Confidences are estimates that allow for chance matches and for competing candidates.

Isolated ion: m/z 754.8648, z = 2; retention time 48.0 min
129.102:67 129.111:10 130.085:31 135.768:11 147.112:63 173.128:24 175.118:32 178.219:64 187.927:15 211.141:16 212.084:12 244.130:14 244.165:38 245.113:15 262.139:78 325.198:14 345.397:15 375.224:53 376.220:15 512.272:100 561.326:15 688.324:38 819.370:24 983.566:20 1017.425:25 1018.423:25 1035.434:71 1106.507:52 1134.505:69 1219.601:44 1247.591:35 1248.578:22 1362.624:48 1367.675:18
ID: SLSREDMESVLDK
Match probability: 99%
Calculated mass: 1507.7188 Da
Intensity explained: 66%
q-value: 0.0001
From protein: Signal recognition particle receptor subunit alpha (SRPRA, P08240)
Species: Homo sapiens
Measured neutral mass: 1507.715 Da
Ions assigned: y2 (262.139), b9 (1035.434), b10 (1134.505), y1-H2O (129.102), y1 (147.112), y3 (375.224), a10 (1106.507), b12 (1362.624), a11 (1219.601), b6 (688.324), b11 (1247.591), y1-NH3 (130.085), b9-NH3 (1018.423), b9-H2O (1017.425), b7 (819.370), a2 (173.128), y5 (561.326), y2-NH3 (245.113), y2-H2O (244.130)

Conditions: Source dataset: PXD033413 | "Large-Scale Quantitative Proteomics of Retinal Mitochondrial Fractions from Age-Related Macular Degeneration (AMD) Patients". In terms of species, the sample is from Homo sapiens. Experimental condition: material: retinal pigment epithelium, organelle-enriched fraction; clinical group: early AMD (Minnesota Grading System stage 2). Digestion protease: trypsin. MS instrument: Orbitrap Fusion Lumos.